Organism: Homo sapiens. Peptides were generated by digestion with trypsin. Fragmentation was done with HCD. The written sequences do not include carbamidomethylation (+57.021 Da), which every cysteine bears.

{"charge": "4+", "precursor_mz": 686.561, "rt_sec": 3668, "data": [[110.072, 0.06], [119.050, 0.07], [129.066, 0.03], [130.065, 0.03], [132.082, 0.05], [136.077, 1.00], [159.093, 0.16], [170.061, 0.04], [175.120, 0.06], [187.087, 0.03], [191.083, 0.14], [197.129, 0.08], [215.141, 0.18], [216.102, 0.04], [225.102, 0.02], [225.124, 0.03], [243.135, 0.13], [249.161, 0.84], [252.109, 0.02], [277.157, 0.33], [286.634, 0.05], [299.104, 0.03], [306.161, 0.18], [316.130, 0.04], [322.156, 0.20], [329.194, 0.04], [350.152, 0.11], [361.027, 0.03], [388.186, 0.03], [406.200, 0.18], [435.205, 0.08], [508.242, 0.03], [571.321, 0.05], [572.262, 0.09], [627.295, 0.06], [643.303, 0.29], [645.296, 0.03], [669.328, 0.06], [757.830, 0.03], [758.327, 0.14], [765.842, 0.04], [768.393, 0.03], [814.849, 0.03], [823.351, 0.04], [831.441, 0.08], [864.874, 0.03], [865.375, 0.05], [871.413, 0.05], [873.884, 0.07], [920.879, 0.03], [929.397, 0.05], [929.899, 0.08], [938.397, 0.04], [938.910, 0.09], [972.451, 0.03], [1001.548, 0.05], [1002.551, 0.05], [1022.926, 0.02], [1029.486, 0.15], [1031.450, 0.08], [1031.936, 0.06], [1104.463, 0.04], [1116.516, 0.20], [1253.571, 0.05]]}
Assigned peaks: {"110.072": "imm. H", "136.077": "imm. Y", "159.093": "imm. W", "175.120": "y_1", "197.129": "int. TI-H2O", "215.141": "int. TI", "225.124": "int. LE-H2O", "243.135": "int. LE", "249.161": "a_2", "252.109": "int. NH", "277.157": "b_2", "286.634": "y_4^2", "306.161": "y_2", "316.130": "int. WE", "322.156": "y_5^2", "350.152": "int. YW", "388.186": "b_3-H2O", "406.200": "b_3", "435.205": "y_3", "572.262": "y_4", "627.295": "y_11^2", "643.303": "y_5", "758.327": "y_6", "765.842": "y_13^2", "814.849": "y_14-NH3^2", "823.351": "y_14^2", "864.874": "y_15-H2O^2", "865.375": "y_15-NH3^2", "871.413": "y_7", "873.884": "y_15^2", "929.397": "y_16-H2O^2", "929.899": "y_16-NH3^2", "938.397": "y_16^2", "972.451": "y_8", "1022.926": "y_17-NH3^2", "1029.486": "y_9", "1031.450": "y_17^2", "1104.463": "y_18-NH3^2", "1116.516": "y_10", "1253.571": "y_11"}
Candidates, best first:
* YLEIYWETDYNHSGTIDAHEMR, secure
Modifications: none; Elemental formula: C122H171N31O40S; Theoretical neutral mass: 2742.2020 Da; Cleavages seen: 18 of 21; Organism: Homo sapiens; Order not shown by the fragments: Y1-L2, I4-Y5, Y10-N11